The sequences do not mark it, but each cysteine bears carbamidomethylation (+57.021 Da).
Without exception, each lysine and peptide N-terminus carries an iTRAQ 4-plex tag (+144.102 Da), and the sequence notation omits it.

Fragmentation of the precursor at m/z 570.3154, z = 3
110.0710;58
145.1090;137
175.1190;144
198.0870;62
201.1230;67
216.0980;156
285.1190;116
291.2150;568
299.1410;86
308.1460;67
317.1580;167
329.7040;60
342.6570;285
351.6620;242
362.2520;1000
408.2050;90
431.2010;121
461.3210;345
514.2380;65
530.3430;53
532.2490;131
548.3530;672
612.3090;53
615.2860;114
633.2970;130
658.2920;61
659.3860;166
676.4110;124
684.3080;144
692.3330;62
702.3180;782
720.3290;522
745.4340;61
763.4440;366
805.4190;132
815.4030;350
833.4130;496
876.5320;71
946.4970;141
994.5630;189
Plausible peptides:
1. GN[Deamidated]NTTSLLSQSVAK - highly likely
2. GNN[Deamidated]TTSLLSQSVAK - less likely
The site of the modification is ambiguous.
Modifications: deamidation on N2 | Formula: C66[13C]6H125N19[15N]2O26 | Explained intensity: 82% | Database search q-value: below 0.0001 | Taxon: Mus musculus | Neutral mass: 1707.924 Da | Stretches of unproven order: G1-N2
Assigned peaks (best match): 291.22 y1, 362.25 y2, 461.32 y3, 548.35 y4, 676.41 y5, 763.44 y6, 876.53 y7, 317.16 b2, 431.20 b3, 532.25 b4, 633.30 b5, 720.33 b6, 833.41 b7, 946.50 b8, 530.34 y4-H2O, 659.39 y5-NH3, 329.70 y5-H2O++, 745.43 y6-H2O, 514.24 b4-H2O, 615.29 b5-H2O, 702.32 b6-H2O, 815.40 b7-H2O, 692.33 a6, 805.42 a7, 198.09 internal-NT-H2O, 201.12 internal-SL, 216.10 internal-NT, 145.11 cleaved tag

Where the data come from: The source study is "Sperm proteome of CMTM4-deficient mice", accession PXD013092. Species: Mus musculus. Proteins were cut into peptides with trypsin. Tandem mass spectra were obtained on Q Exactive.